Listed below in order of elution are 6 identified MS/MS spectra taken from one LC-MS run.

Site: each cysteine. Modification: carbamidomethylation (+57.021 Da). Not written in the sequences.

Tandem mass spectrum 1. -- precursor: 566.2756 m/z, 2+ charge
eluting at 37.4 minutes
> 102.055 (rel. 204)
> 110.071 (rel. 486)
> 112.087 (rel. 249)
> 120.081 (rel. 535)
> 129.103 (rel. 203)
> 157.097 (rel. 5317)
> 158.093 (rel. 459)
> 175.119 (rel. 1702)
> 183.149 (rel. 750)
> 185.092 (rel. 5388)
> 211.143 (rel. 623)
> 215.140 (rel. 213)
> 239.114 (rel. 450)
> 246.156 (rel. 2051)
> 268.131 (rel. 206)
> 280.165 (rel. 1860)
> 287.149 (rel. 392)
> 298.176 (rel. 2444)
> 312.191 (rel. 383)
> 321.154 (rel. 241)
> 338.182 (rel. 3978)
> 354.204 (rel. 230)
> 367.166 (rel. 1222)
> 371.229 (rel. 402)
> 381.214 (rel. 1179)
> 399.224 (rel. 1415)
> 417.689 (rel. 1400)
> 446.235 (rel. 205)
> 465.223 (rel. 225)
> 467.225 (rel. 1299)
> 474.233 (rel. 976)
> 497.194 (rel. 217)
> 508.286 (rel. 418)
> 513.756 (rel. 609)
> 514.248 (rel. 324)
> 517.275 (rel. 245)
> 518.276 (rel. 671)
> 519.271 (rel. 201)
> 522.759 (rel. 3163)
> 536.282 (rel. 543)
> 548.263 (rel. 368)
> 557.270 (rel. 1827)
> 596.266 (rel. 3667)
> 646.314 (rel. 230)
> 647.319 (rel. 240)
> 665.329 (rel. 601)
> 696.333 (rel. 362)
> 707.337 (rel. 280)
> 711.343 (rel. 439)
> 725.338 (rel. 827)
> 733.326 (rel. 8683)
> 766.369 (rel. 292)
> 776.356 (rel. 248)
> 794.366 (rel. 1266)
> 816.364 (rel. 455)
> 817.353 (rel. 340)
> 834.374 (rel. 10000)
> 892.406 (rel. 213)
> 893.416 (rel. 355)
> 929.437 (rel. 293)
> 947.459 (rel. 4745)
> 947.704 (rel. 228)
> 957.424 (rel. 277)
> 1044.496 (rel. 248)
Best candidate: SPLTHEEYR, probability 0.99
Modified residues: none
Precursor error: +0.9 ppm
Matched intensity: 90%
Bonds covered: 8 of 8
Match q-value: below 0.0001
Fragment assignments: imm(E) 102.055; imm(H) 110.071; imm(R-NH3) 112.087; a2 157.097; y1-NH3 158.093; y1 175.119; internal PL-CO 183.149; b2 185.092; internal PL 211.143; internal LT 215.140; internal TH 239.114; b3-H2O 280.165; b3 298.176; internal PLT 312.191; y2-NH3 321.154; y2 338.182; y5++ 367.166; a4 371.229; b4-H2O 381.214; b4 399.224; y6++ 417.689; y7-H2O++ 465.223; y3 467.225; y7++ 474.233; a5 508.286; y8-H2O++ 513.756; y8-NH3++ 514.248; b5-H2O 518.276; y8++ 522.759; b5 536.282; precursor-H2O++ 557.270; y4 596.266; b6-H2O 647.319; b6 665.329; internal PLTHEE 707.337; y5 733.326; a7 766.369; b7-H2O 776.356; b7 794.366; y6-H2O 816.364; y6-NH3 817.353; y6 834.374; a8 929.437; y7 947.459; b8 957.424

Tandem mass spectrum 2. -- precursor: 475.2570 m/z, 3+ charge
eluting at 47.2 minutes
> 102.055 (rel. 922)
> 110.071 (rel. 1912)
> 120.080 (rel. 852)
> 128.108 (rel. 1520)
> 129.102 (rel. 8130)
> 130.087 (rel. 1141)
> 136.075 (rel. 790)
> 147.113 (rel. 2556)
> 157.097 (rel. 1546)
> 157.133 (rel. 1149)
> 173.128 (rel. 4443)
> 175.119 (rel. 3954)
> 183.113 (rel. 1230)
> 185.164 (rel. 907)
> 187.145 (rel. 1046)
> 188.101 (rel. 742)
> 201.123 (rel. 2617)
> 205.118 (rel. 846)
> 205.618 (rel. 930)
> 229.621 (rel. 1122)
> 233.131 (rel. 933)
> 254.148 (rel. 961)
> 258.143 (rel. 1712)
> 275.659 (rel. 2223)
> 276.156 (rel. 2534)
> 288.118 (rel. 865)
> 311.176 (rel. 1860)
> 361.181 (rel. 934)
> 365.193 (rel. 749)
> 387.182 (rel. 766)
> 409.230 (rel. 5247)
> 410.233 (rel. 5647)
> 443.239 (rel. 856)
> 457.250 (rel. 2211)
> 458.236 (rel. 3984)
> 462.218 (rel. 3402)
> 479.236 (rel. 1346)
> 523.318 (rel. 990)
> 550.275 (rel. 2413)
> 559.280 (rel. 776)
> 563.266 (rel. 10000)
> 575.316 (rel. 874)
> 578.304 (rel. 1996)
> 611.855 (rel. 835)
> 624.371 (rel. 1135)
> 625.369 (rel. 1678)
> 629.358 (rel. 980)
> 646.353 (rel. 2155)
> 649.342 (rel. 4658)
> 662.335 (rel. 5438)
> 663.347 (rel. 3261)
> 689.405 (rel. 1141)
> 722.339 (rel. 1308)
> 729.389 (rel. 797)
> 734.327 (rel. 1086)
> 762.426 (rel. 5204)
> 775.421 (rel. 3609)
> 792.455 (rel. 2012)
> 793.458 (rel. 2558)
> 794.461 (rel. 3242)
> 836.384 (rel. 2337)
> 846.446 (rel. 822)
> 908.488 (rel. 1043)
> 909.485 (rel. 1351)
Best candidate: VGAHNVALVTGEEK, probability 0.99
Modified residues: none
Precursor error: +1.7 ppm
Matched intensity: 48%
Bonds covered: 10 of 13
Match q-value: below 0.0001
Fragment assignments: imm(E) 102.055; imm(H) 110.071; a2 129.102; y1-NH3 130.087; y1 147.113; b2 157.097; internal VT-CO 173.128; internal VT-H2O 183.113; internal VT 201.123; y2-H2O 258.143; y2 276.156; internal TGE 288.118; b4 365.193; y4 462.218; b5 479.236; y5 563.266; b6 578.304; b7 649.342; y6 662.335; b8 762.426; y7 775.421

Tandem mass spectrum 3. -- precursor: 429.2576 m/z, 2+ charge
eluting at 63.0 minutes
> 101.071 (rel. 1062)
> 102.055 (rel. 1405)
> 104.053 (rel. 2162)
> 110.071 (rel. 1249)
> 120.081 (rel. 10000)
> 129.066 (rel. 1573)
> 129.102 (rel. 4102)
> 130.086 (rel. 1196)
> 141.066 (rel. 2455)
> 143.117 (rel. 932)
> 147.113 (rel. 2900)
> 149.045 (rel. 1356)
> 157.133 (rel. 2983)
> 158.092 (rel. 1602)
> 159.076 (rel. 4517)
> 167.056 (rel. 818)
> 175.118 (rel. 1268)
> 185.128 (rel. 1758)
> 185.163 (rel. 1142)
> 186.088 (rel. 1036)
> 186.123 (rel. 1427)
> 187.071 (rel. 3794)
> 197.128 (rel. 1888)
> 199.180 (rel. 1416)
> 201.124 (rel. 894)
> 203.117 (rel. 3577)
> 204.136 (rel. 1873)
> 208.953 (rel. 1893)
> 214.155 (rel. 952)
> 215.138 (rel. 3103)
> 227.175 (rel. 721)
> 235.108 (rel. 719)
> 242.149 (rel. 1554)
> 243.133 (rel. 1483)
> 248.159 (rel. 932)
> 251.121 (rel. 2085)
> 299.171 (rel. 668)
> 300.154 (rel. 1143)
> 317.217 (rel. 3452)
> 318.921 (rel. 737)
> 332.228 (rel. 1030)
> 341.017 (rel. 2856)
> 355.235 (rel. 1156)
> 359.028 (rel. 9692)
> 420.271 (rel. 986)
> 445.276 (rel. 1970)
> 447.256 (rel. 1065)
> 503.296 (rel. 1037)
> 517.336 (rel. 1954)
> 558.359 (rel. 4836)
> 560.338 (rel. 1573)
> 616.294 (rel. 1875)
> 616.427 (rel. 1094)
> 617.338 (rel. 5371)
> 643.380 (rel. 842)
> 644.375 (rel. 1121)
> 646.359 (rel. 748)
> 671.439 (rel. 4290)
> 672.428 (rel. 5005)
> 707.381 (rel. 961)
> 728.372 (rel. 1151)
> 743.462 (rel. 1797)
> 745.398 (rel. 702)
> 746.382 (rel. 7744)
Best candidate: GEILQIGK, probability 0.99
Modified residues: none
Precursor error: -1.4 ppm
Matched intensity: 28%
Bonds covered: 6 of 7
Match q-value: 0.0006
Fragment assignments: imm(Q) 101.071; imm(E) 102.055; y1-H2O 129.102; y1-NH3 130.086; y1 147.113; a2 159.076; y2-H2O 186.123; b2 187.071; y2 204.136; internal QIG 299.171; b3 300.154; y3 317.217; internal ILQ 355.235; y4 445.276; y5 558.359; y6 671.439

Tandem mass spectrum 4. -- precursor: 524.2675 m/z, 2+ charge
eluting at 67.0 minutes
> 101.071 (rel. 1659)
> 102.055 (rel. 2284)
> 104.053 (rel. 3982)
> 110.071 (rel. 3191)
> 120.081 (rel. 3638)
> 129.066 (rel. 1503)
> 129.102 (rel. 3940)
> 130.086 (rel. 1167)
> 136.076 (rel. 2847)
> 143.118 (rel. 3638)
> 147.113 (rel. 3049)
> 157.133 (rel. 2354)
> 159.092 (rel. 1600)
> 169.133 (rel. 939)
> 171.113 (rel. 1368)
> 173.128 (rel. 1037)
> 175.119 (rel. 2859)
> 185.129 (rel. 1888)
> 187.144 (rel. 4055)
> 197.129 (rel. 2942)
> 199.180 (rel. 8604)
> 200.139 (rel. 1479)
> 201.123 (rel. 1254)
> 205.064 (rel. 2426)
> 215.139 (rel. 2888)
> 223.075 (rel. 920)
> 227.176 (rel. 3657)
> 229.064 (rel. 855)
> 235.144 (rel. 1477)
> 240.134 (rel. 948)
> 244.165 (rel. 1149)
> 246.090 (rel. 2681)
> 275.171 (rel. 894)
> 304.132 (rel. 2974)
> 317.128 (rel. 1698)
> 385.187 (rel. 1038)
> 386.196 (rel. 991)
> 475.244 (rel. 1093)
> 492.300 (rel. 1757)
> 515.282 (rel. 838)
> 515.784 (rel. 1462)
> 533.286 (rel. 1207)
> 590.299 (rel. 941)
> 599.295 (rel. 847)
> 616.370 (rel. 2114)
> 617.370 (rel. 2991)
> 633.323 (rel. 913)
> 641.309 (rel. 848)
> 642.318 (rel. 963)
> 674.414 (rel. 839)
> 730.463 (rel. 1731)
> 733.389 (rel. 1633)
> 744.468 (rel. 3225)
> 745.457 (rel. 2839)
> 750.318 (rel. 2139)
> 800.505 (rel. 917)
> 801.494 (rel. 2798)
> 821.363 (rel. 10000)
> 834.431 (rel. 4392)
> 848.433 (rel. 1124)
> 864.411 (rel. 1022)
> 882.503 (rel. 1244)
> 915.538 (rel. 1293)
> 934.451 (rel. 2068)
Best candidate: LLACEWAGK, probability 0.99
Modified residues: only the fixed ones
Precursor error: -1.4 ppm
Matched intensity: 29%
Bonds covered: 6 of 8
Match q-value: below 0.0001
Fragment assignments: imm(E) 102.055; y1-H2O 129.102; y1-NH3 130.086; y1 147.113; imm(W) 159.092; a2 199.180; b2 227.176; y3 275.171; y5 590.299; y6 750.318; y7 821.363; y8 934.451

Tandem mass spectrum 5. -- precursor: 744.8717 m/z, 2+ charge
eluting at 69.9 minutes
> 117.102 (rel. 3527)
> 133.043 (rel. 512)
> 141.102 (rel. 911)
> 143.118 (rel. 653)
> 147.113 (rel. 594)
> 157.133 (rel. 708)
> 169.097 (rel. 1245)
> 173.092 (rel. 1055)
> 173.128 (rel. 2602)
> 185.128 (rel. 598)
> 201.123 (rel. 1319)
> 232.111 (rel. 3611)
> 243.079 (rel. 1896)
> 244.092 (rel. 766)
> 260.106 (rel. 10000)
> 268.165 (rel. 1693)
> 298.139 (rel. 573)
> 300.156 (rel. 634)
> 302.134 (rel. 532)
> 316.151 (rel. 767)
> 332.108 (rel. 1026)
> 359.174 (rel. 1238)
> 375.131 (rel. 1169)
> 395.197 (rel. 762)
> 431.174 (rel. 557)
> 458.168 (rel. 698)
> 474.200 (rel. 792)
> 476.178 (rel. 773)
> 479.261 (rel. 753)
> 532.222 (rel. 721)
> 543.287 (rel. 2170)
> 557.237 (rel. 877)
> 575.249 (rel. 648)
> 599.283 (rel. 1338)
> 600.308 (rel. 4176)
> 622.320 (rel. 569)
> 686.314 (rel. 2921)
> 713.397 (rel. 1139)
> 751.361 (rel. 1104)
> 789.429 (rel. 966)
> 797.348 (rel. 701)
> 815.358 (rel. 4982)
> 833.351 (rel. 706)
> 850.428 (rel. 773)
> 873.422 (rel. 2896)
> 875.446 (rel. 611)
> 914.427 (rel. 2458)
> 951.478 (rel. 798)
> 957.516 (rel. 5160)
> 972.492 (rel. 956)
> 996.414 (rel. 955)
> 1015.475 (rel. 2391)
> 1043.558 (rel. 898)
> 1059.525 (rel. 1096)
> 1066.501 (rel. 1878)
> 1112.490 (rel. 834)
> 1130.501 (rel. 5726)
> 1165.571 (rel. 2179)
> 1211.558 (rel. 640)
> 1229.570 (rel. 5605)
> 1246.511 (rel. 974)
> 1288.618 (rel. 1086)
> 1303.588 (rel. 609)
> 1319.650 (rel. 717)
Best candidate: TVDDTPAGGGAGMVLK, probability 0.90
Modified residues: none
Precursor error: -0.1 ppm
Matched intensity: 15%
Bonds covered: 6 of 15
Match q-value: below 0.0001
Fragment assignments: y1 147.113; a2 173.128; b2 201.123; b3-H2O 298.139; b3 316.151; internal DDT 332.108; b4 431.174; y11++ 479.261; b5 532.222; y9 789.429; y11 957.516; y14 1288.618
Looks chimeric with: VCVDTVESGFM(+15.99)TK, 2+, precursor 744.84. Ions: b2 260.106; b3 359.174; y3 395.197; b4 474.200; b5 575.249; y5 599.283; y6 686.314; y7 815.358; y8 914.427; y9 1015.475; y10 1130.501; y11 1229.570

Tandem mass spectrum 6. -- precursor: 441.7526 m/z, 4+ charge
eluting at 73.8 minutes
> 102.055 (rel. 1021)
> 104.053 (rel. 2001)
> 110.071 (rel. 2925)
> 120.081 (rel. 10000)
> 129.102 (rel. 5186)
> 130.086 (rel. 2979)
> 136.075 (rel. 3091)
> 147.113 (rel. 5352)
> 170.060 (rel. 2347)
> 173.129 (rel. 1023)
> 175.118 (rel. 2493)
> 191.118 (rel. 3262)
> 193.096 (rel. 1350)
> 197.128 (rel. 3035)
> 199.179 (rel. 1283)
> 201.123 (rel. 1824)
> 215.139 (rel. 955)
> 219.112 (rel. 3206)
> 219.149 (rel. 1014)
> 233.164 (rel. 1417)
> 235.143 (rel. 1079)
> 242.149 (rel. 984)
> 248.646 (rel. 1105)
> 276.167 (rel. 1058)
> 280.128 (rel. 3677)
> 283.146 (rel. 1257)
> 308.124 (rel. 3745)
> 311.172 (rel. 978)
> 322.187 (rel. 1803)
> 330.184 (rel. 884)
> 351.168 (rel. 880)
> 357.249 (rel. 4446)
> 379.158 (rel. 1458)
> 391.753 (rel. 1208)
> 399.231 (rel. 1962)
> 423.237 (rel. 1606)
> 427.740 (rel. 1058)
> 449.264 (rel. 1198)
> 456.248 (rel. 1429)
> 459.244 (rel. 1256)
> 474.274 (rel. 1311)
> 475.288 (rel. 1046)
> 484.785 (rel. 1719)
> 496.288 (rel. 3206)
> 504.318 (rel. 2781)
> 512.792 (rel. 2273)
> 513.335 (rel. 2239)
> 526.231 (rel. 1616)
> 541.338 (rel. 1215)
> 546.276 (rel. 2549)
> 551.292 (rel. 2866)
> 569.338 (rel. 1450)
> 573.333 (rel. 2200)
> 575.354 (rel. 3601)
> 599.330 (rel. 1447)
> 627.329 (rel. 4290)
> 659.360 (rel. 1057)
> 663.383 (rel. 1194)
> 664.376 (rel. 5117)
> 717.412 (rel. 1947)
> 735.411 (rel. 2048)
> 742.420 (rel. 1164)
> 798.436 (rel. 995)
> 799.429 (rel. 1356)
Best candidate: LREPMILGHEIAGTVK, probability 0.99
Modified residues: none
Precursor error: +2.8 ppm
Matched intensity: 32%
Bonds covered: 9 of 15
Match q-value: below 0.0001
Fragment assignments: imm(E) 102.055; imm(M) 104.053; imm(H) 110.071; y1-H2O 129.102; y1-NH3 130.086; y1 147.113; b3-H2O++ 191.118; internal IAG 242.149; b4++ 248.646; b3 399.231; y8++ 427.740; y9++ 456.248; y5 475.288; b4 496.288; y10++ 512.792; y11++ 569.338; a5 599.330; b5 627.329; y7 717.412

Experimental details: Digestion was done with trypsin. The fragmentation method was HCD, and the measurements were made on Orbitrap Exploris 480.